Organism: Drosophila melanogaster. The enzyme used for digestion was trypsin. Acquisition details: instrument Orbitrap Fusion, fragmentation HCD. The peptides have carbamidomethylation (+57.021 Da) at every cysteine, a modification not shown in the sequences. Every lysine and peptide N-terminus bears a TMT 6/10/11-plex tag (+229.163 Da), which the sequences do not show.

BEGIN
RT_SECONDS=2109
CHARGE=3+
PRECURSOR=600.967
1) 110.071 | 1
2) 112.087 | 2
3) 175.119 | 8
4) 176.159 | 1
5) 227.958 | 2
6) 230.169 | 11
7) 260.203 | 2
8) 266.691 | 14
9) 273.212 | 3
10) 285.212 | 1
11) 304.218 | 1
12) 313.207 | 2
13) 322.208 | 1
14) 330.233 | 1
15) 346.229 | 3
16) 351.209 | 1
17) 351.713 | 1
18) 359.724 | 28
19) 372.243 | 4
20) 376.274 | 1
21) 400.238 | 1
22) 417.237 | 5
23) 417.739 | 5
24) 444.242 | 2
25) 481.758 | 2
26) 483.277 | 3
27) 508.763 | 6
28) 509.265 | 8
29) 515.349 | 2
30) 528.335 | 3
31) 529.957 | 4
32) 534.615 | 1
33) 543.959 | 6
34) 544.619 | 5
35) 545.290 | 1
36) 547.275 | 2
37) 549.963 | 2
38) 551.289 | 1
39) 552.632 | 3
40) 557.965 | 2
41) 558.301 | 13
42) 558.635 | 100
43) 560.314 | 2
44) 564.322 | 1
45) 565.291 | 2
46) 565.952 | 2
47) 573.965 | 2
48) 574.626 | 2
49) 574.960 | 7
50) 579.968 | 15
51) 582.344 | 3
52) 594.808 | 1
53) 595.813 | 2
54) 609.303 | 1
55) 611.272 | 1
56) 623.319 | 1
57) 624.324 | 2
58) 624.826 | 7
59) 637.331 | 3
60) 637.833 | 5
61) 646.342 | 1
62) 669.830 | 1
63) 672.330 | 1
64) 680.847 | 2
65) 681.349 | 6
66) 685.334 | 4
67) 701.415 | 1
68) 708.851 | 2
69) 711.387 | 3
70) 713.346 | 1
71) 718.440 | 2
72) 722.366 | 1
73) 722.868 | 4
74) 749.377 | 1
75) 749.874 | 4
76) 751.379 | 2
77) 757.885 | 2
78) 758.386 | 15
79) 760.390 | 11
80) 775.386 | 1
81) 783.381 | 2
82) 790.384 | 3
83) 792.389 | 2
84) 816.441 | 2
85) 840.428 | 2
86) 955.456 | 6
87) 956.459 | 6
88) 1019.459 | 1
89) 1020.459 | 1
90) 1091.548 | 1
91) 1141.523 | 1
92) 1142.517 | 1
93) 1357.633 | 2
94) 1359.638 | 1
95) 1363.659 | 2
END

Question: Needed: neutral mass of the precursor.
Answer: Applying (m/z − 1.00728) × 3 yields 1799.879 Da.

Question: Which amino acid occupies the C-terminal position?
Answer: That is arginine (R).

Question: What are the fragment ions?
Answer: {"175.12": "y1", "266.69": "y2++", "718.44": "y4", "359.72": "y4++", "417.24": "y5++", "481.76": "y6++", "1091.55": "y7", "595.81": "y8++", "611.27": "b3", "515.35": "y2-NH3", "322.21": "y3-H2O++", "701.42": "y4-NH3", "351.21": "y4-NH3++", "816.44": "y5-NH3", "400.24": "b2-CH4SO", "547.28": "b3-CH4SO", "646.34": "b4-CH4SO", "775.39": "b5-CH4SO", "1019.46": "b7-CH4SO", "112.09": "R-NH3 immonium", "230.17": "tag ion", "417.74": "y5++ M+1", "1020.46": "b7-CH4SO M+1"}

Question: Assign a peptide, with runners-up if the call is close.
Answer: M(+15.99)SM(+15.99)VEEDGEKR
Conf.: 99%

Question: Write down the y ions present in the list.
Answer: y1, y2, y4, y5, y6, y7 and y8.

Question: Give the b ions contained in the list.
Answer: b3.

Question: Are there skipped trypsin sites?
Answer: Cleavage was missed after K10, for a total of 1.